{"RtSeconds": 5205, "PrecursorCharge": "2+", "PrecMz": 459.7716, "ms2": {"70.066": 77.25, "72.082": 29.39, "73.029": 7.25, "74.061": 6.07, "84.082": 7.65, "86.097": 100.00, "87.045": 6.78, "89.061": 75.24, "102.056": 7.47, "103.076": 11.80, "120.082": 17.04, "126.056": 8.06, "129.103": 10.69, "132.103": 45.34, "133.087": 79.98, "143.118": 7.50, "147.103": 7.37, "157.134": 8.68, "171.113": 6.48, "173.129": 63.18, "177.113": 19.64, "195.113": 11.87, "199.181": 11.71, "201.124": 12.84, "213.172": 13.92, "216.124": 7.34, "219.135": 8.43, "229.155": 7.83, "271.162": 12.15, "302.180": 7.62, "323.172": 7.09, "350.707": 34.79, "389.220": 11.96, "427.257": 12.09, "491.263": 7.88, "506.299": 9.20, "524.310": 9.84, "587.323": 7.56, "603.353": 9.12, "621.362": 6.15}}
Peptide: SLPPPPPTL (99%)
PTMs: none | Error: +7.0 ppm | Intensity explained: 47% | Bonds covered: 5 of 8 | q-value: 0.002 | Protein match: Centrosomal protein of 295 kDa (CEP295, Q9C0D2) | Location: 166-174 | Observed mass: 917.529 Da | Order not fixed by the main ion series: S1-L2, P6-T8
Peak identities:
| m/z | ion |
|---|---|
| 132.103 | y1 |
| 427.257 | y4 |
| 524.310 | y5 |
| 621.362 | y6 |
| 201.124 | b2 |
| 506.299 | y5-H2O |
| 603.353 | y6-H2O |
| 173.129 | a2 |
| 195.113 | int. PP |
| 389.220 | int. PPPP |
| 587.323 | int. PPPPPT |
| 70.066 | immonium P |
| 74.061 | immonium T |
| 86.097 | immonium L/I |

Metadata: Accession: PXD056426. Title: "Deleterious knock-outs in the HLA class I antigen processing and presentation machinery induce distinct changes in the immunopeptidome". The sample analysed here came from Homo sapiens. Enzyme: none (no digestion step). Run on Q Exactive HF, fragmented with HCD.